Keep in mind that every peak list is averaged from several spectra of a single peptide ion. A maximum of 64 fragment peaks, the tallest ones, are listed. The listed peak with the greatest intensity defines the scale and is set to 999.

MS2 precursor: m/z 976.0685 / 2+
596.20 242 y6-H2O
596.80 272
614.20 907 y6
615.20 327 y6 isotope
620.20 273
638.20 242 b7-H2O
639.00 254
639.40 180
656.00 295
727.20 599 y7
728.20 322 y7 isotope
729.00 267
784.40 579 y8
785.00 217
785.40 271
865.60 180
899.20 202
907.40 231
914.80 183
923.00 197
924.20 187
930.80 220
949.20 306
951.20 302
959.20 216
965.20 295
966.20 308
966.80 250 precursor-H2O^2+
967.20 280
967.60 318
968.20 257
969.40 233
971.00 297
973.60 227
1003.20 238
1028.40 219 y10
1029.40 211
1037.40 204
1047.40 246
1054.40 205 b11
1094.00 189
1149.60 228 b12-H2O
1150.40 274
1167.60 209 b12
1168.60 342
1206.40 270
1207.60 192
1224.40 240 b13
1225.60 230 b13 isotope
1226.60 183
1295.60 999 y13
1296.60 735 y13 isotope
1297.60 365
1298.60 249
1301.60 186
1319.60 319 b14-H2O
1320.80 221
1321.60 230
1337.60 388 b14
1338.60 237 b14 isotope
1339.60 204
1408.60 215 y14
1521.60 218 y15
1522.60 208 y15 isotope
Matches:
1. AGSTILLPAVMLGIPTPTAK, probability 90%
Mods: none
Calculated monoisotopic mass: 1950.1224 Da
Residues whose order the peaks leave open: A1-I5, P8-V10, P15-K20

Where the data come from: The sample is from Danio rerio. Fragmented using CID. Low-resolution MS/MS; allow 0.5 m/z on fragment masses.